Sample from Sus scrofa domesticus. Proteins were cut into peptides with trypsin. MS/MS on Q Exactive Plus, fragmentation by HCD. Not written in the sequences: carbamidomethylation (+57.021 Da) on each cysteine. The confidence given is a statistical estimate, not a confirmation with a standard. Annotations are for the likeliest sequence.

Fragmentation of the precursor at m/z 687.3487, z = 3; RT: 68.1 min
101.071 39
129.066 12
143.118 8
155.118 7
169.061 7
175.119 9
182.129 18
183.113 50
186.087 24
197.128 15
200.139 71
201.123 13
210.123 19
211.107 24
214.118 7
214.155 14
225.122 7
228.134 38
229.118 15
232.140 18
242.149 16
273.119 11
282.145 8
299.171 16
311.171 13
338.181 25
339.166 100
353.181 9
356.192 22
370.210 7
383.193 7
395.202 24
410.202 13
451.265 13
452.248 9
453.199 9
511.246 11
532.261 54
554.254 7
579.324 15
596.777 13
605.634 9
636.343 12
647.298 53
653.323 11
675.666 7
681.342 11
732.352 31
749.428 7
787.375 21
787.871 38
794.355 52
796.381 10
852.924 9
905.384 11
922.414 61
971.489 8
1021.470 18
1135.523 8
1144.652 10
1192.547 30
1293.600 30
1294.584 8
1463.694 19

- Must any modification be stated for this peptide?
  Modifications to report: none.

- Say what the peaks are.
  175.119 → y1
232.140 → y2
395.202 → y3
532.261 → y4
794.355 → y6
922.414 → y7
511.246 → y8++
1135.523 → y9
1192.547 → y10
596.777 → y10++
1293.600 → y11
1463.694 → y13
732.352 → y13++
796.381 → y14++
852.924 → y15++
228.134 → b2
356.192 → b3
905.384 → y7-NH3
453.199 → y7-NH3++
787.375 → y14-H2O++
787.871 → y14-NH3++
210.123 → b2-H2O
211.107 → b2-NH3
338.181 → b3-H2O
339.166 → b3-NH3
451.265 → b4-H2O
452.248 → b4-NH3
579.324 → b5-H2O
636.343 → b6-H2O
749.428 → b7-H2O
101.071 → a1
200.139 → a2
681.342 → parent-H2O+++
186.087 → internal-QG
214.118 → internal-NV
214.155 → internal-QI-CO
242.149 → internal-QI
273.119 → internal-TGN
299.171 → internal-IQG
370.210 → internal-QIQ

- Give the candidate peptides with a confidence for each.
  1. QVQIQGLTGNVQFDHYGR (confidence 0.99)

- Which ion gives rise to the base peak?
  Ion b3-NH3 is the peak at m/z 339.166: the first 3 residues (QVQ), charge 1+ after loss of ammonia.

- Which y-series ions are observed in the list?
  y1, y2, y3, y4, y6, y7, y8, y9, y10, y11, y13, y14 and y15.

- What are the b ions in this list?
  b2 and b3.

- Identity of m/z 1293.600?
  mz=1293.600; ion=y11; description=the last 11 residues (TGNVQFDHYGR), charge 1+